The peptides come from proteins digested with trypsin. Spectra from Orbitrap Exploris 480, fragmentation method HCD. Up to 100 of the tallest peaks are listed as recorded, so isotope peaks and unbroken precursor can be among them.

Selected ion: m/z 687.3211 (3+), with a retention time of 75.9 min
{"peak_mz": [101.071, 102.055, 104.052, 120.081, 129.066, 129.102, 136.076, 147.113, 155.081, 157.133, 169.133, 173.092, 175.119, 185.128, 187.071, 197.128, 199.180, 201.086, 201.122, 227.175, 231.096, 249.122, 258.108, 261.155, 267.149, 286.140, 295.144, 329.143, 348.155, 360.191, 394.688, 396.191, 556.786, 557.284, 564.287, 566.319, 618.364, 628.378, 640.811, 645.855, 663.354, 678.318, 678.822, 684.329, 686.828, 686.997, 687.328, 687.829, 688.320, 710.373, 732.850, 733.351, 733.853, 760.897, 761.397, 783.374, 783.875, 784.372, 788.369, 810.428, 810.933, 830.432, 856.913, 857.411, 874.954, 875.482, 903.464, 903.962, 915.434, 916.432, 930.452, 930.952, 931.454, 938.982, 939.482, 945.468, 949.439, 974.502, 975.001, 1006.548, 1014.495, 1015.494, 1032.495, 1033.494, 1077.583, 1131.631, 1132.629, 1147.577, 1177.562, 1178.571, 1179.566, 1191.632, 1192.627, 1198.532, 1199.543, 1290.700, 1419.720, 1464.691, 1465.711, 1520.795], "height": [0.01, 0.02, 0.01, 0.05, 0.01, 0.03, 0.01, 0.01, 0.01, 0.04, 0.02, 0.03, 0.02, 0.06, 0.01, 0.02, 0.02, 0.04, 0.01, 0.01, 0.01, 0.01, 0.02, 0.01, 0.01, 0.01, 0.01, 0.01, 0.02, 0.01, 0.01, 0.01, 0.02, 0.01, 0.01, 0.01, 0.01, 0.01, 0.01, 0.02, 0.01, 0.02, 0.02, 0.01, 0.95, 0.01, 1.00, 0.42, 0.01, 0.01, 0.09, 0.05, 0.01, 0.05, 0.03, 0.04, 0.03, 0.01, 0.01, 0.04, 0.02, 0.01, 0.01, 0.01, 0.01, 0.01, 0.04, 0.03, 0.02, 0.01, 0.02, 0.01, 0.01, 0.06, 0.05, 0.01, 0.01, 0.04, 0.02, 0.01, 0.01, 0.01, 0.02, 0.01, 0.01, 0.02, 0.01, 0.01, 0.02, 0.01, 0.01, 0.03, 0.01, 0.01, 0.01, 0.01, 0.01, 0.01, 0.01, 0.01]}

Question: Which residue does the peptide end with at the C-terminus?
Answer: The residue is lysine (K).

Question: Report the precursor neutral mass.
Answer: It is 2058.941 Da, since (m/z − 1.00728) × 3 gives that value.

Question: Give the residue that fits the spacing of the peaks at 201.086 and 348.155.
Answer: The gap is 147.069, which matches phenylalanine (F), residue mass 147.068.

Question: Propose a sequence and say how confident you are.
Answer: AEFFTPSTFSDSDIRPDK
Reliability: 0.99

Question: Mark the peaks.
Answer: 102.055 Imm-E | 120.081 Imm-F | 129.102 y1-H2O | 147.113 y1 | 173.092 a2 | 201.086 b2 | 286.140 internal-TPS | 348.155 b3 | 396.191 internal-FFT | 628.378 y5 | 640.811 y11²⁺ | 684.329 y12²⁺ | 687.328 parent³⁺ | 732.850 y13²⁺ | 733.351 y13²⁺ 13C | 733.853 y13²⁺ 13C2 | 783.374 y14²⁺ | 783.875 y14²⁺ 13C | 784.372 y14²⁺ 13C2 | 830.432 y7 | 856.913 y15²⁺ | 857.411 y15²⁺ 13C | 930.452 y16²⁺ | 930.952 y16²⁺ 13C | 931.454 y16²⁺ 13C2 | 945.468 y8 | 1014.495 y9-H2O | 1015.494 y9-H2O 13C | 1032.495 y9 | 1033.494 y9 13C | 1464.691 y13
Likely also present: IAAGEVTEVNAMTRPFLNK, 3+, precursor 687.70. Ions: 185.128 b2 | 261.155 y2 | 618.364 y5 | 1006.548 y8 | 1077.583 y9 | 1191.632 y10 | 1290.700 y11 | 1520.795 y13